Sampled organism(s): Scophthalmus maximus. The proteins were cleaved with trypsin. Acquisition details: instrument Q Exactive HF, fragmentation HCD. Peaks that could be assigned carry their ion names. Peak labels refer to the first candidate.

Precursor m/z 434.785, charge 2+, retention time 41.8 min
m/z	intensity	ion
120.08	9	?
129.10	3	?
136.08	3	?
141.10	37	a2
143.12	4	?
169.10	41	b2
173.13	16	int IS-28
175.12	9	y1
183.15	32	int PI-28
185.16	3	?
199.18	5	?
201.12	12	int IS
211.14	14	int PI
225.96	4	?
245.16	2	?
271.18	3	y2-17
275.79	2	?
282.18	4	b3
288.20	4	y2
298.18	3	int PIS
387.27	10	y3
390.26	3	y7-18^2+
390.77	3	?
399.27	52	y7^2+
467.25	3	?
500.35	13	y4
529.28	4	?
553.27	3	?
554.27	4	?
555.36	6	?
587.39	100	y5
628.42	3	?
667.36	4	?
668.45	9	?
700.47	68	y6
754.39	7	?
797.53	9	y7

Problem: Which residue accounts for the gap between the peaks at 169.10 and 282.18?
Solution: Peak-to-peak difference 113.08; matches leucine or isoleucine (L/I), residue mass 113.08.

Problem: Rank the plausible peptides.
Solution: APISLVLR (0.99)

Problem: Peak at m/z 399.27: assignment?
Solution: m/z: 399.27 | Ion: y7^2+ | Description: the last 7 residues (PISLVLR), charge 2+

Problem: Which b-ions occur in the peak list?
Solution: b2 and b3.